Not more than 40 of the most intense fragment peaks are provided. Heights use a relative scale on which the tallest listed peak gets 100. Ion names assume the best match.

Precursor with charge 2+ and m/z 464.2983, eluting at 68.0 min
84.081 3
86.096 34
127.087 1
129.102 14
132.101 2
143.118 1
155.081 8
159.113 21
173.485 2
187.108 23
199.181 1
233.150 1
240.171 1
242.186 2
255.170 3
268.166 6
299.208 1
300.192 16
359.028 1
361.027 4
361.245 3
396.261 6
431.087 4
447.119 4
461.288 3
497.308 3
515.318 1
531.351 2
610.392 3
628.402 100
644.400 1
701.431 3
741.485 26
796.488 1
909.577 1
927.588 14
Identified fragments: y6 (628.402), L/I immonium (86.096), y7 (741.485), b2 (187.108), a2 (159.113), b3 (300.192), precursor (927.588), int(PG) (155.081), int(IPG) (268.166), int(PGLK) (396.261), int(PGLKT) (497.308), y6-18 (610.392), K-17 immonium (84.081), y3 (361.245), int(LK) (242.186), y5 (531.351), y1 (132.101), y2 (233.150), b8 (796.488), int(PG-28) (127.087), int(GLK) (299.208)
Likeliest peptide: SVIPGLKTI, probability 0.99
Mods: none | Calculated monoisotopic mass: 926.5801 Da | Error: +2.1 ppm | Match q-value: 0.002 | Precursor neutral mass: 926.582 Da | Order not shown by the fragments: S1-V2, G5-L6

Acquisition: Biological source: Homo sapiens. Conditions of this sample: run type: fraction series; strain: SK-N-MC expressing HLA-A*02:01; material: cells; health: Ewing sarcoma; treatment: untreated; extract: HLA class I peptides (bb7.2 immunoprecipitation); fraction: 4. The workflow contained no protease digestion step. Data were collected on Orbitrap Fusion.